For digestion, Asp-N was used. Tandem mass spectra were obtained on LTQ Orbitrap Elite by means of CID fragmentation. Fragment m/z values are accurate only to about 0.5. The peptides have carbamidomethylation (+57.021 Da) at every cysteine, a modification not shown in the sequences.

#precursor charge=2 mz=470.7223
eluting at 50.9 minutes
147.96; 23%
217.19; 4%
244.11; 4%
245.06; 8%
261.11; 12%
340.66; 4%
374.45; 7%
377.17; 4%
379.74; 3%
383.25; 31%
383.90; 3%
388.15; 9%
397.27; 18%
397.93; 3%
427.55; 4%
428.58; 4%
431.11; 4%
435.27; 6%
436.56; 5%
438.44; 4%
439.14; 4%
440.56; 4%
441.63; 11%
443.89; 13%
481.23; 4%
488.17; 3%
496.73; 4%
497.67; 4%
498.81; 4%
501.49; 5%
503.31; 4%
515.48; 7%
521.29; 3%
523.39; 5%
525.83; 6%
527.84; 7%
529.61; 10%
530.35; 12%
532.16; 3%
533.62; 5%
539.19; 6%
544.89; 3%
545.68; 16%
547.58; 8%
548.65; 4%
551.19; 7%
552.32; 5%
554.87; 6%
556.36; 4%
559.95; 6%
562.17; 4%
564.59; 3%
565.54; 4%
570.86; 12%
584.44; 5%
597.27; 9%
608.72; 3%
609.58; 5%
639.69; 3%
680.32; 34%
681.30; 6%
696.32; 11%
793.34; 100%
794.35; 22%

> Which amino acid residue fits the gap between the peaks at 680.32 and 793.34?
The step is 113.02; leucine or isoleucine (L/I) has residue mass 113.08 and matches it.

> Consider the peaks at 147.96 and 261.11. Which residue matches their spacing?
Delta = 113.15; match: leucine or isoleucine (L/I) (residue mass 113.08).

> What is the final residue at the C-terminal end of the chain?
E (glutamate).

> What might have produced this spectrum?
DEVHQALE
Chance of being right: 99%

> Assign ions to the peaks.
b7 at 793.34, b6 at 680.32, y1 at 147.96, b7 iso1 at 794.35, b7 2+ at 397.27, y2 at 261.11, y6 at 696.32, y5 at 597.27, b2 at 245.06, b6 iso1 at 681.30, b4 at 481.23

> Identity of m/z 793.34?
At m/z 793.34: b7, corresponding to the first 7 residues (DEVHQAL), charge 1+.

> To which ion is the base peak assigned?
m/z: 793.34 | Ion: b7 | Description: the first 7 residues (DEVHQAL), charge 1+

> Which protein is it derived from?
Tropomyosin (cdc8, Q02088), residues 152 to 159.